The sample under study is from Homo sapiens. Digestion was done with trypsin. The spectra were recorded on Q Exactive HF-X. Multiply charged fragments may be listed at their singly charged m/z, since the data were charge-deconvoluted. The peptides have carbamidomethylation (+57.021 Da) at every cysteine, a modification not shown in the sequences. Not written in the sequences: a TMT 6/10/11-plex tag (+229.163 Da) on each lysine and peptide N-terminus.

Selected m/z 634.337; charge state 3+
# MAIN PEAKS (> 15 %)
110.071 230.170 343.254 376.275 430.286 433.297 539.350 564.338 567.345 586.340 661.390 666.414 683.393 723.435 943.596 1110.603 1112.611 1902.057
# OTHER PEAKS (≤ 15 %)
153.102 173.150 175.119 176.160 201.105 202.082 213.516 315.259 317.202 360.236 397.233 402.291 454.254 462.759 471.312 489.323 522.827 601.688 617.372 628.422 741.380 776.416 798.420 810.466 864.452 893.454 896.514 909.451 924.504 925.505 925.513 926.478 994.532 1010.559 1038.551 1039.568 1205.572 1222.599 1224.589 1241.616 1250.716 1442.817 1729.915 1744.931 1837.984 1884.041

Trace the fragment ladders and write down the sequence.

The precursor m/z of 634.337 at charge 3+ translates to a neutral mass of 1899.989 Da.

The y series is read from the C-terminus and starts from water plus a proton (19.018):
y1 376.275: +357.257 = K(+229.16)
y2 433.297: +57.022 = G
y3 564.338: +131.041 = M
y4 661.390: +97.052 = P
y5 776.416: +115.026 = D
From the final y ion to the whole peptide (MH+): 1124.58 = an unread stretch

Here is the b series, read from the N-terminus and starting from a proton (1.007):
b1 317.202: +316.195 = S with the terminal +229.16
b2 430.286: +113.084 = L/I
b3 567.345: +137.059 = H
b4 666.414: +99.069 = V
b5 723.435: +57.021 = G
b6 810.466: +87.031 = S
b7 924.504: +114.038 = N
b8 1038.551: +114.047 = N

The complement of y 776.416 lies 87.04 from b 1038.551: S

The peptide matched here is SLHVGSNNSDPMGK; its mass is calculated as 1899.988 Da. The masses do not tell L from I, so that choice is not read from the ladders.

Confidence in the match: confident, 99%
Marked peaks: 110.07 -> immonium H, 202.08 -> internal SN, 230.17 -> intact tag, 317.20 -> b1, 376.28 -> y1, 402.29 -> a2, 430.29 -> b2, 433.30 -> y2, 462.76 -> b7 2+, 539.35 -> a3, 564.34 -> y3, 567.35 -> b3, 661.39 -> y4, 666.41 -> b4, 723.44 -> b5, 776.42 -> y5, 810.47 -> b6, 896.51 -> a7, 924.50 -> b7, 1010.56 -> a8, 1038.55 -> b8, 1222.60 -> b10-H2O